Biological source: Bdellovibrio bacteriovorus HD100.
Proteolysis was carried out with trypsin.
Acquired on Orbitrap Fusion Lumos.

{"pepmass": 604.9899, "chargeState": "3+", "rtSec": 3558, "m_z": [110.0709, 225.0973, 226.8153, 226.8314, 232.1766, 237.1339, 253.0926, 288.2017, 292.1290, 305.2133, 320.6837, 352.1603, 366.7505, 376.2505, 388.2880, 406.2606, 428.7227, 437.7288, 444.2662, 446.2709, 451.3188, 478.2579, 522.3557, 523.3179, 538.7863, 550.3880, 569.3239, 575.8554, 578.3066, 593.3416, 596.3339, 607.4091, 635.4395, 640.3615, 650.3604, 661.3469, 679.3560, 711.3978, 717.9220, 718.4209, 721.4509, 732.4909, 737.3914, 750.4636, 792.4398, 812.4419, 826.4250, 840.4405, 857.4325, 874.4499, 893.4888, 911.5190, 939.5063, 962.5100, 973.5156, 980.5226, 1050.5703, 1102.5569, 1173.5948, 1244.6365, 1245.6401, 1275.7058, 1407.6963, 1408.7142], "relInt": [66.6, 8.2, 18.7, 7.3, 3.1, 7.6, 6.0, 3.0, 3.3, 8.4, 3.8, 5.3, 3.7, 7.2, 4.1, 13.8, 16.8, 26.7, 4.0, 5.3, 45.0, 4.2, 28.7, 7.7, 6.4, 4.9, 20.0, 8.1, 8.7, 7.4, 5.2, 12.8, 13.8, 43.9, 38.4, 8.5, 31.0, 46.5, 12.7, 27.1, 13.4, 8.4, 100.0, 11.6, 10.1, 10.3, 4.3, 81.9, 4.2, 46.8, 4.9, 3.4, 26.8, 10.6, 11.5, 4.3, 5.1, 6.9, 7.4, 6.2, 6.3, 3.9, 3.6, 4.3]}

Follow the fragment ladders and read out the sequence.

The precursor at m/z 604.9899 with charge 3+ has a neutral mass of 1811.948 Da.

With water plus a proton (19.018) as the starting point, the y ladder from the C-terminus reads:
y2 288.2017: +269.1839 = a gap consistent with L/I + R
y4 446.2709: +158.0692 = a gap consistent with A + S, or G + T
y5 593.3416: +147.0707 = F
y6 650.3604: +57.0188 = G
y7 737.3914: +87.0310 = S
y8 874.4499: +137.0585 = H
y9 973.5156: +99.0657 = V
y10 1102.5569: +129.0413 = E
y11 1173.5948: +71.0379 = A
y12 1244.6365: +71.0417 = A
y13 1407.6963: +163.0598 = Y
Last y ion to MH+: 405.26 = T with the terminal +304.21

b series, read from the N-terminus, beginning at a proton (1.007):
b1 406.2606: +405.2533 = T with the terminal +304.21
b2 569.3239: +163.0633 = Y
b3 640.3615: +71.0376 = A
b4 711.3978: +71.0363 = A
b5 840.4405: +129.0427 = E
b6 939.5063: +99.0658 = V

Sequence with mass gaps: [+304.2071]-TYAAEVHSGF[gap 158.0692][gap 269.1839].

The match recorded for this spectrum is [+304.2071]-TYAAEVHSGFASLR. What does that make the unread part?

AS weighs 158.069, for the gap of 158.0692.
LR weighs 269.185, for the gap of 269.1839.
The whole peptide comes to 1811.949 Da, against 1811.948 measured.

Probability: 0.99
Ion assignments: immonium H = 110.07; internal HS = 225.10; internal VH = 237.13; y2 = 288.20; internal SGF = 292.13; whole tag = 305.21; b1 = 406.26; y8-18^2 = 428.72; y8^2 = 437.73; y4 = 446.27; y9-18^2 = 478.26; b7^2 = 538.79; b2 = 569.32; y5 = 593.34; b3 = 640.36; y6 = 650.36; b4 = 711.40; y7 = 737.39; a5 = 812.44; b5 = 840.44; y8 = 874.45; b6 = 939.51; y9 = 973.52; y10 = 1102.56; y11 = 1173.59; y12 = 1244.64; y12+i = 1245.64; y13 = 1407.70